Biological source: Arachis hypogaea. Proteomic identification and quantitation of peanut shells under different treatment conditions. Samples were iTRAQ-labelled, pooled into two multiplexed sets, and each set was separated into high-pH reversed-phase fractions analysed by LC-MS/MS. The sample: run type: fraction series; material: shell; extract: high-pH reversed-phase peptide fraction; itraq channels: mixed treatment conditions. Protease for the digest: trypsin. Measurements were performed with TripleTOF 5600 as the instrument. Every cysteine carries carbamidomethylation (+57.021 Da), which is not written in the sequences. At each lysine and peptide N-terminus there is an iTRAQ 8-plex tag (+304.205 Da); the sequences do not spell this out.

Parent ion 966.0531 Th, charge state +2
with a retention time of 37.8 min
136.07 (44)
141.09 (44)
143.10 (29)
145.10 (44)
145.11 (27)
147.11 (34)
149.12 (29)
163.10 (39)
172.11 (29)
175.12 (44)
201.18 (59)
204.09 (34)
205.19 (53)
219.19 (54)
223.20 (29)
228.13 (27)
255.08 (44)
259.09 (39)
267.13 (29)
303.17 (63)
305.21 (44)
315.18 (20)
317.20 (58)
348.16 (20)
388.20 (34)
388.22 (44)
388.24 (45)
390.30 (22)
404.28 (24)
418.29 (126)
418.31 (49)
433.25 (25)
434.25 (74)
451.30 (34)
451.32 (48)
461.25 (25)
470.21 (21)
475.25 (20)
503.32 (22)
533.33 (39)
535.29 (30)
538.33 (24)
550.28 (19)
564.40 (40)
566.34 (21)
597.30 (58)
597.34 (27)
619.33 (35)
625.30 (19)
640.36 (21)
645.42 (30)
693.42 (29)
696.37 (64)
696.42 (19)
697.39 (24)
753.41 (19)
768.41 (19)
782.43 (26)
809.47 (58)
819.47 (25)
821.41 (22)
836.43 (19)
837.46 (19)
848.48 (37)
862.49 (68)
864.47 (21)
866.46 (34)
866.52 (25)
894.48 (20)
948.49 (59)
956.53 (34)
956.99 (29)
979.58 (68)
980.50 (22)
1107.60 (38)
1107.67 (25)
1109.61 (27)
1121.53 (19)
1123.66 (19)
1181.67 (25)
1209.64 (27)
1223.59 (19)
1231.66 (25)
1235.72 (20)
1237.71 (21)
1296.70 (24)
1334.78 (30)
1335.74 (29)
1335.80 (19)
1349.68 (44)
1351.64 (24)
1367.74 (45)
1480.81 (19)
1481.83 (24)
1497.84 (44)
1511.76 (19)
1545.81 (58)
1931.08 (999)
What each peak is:
  305.21 whole tag
  434.25 b1
  451.32 y1
  564.40 y2
  809.47 b4
  848.48 b5-18
  979.58 b6
  1235.72 y8
  1334.78 y9
  1367.74 b9
  1480.81 b10
  1497.84 y10
Peptide call: EYVLGLQMELK
Confidence: very likely, 90%
Mods: only the fixed ones | Chemical formula: C74[13C]14H147N19[15N]2O24S | Calculated mass: 1930.1059 Da | Precursor error: -7.4 ppm | Explained intensity: 12% | Bond coverage: 7 of 10 | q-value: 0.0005 | Order taken from the database: G5-L6, Q7-E9